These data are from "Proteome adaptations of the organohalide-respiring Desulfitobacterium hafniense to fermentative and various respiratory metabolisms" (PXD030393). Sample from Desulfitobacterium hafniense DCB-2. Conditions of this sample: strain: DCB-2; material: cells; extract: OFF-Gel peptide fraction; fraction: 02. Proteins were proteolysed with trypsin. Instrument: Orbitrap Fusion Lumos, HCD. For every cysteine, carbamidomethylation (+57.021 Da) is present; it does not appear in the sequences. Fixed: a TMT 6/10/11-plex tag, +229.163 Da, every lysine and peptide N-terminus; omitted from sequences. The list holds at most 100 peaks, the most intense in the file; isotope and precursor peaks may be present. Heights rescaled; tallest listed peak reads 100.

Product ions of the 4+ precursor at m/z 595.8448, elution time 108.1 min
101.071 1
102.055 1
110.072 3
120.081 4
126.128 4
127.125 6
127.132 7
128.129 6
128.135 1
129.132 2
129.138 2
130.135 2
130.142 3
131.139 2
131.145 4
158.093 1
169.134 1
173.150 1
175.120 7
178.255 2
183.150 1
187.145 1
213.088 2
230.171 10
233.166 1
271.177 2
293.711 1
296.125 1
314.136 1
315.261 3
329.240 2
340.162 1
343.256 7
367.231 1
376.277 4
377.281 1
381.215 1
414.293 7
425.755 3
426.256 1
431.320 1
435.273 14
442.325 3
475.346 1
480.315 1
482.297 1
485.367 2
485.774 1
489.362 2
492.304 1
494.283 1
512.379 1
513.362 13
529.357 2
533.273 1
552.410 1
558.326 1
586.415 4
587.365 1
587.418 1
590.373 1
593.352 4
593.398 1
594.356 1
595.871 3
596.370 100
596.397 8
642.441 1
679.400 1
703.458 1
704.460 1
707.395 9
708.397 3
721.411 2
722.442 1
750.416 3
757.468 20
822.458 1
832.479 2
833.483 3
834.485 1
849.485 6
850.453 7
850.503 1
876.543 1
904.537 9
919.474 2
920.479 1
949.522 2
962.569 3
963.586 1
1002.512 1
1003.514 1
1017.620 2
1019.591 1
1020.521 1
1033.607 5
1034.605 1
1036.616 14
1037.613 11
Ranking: {"HILEQLTSEIQSDAPLK": "90%"}
Formula: C100[13C]8H180N24[15N]2O33
Calculated monoisotopic mass: 2379.3415 Da
Matched intensity: 20%
Backbone bonds with an ion: 9 of 16
Fragment matches:
y1: 376.277
y2: 489.362
y3: 586.415
y3 2+: 293.711
b1: 367.231
b2: 480.315
b3: 593.398
b4: 722.442
b5: 850.503
b5 2+: 425.755
b6: 963.586
b6 2+: 482.297
y7-NH3 2+: 485.774
b5-NH3: 833.483
Imm-Q: 101.071
Imm-E: 102.055
Imm-H: 110.072
intact tag: 230.171
tag reporter: 126.128
tag reporter: 127.125
tag reporter: 127.132
tag reporter: 128.129
tag reporter: 128.135
tag reporter: 129.132
tag reporter: 129.138
tag reporter: 130.135
tag reporter: 130.142
tag reporter: 131.139
tag reporter: 131.145
y1 13C: 377.281
b5 2+ 13C: 426.256
y3 13C: 587.418
b5-NH3 13C: 834.485
Another precursor seems to contribute: LVSLDFIR, 2+, precursor 596.37. Ions: y1 175.120, y3 435.273, b2 442.325, b3 529.357, b4 642.441, y6 750.416, b5 757.468, y7 849.485, b6 904.537, b7 1017.620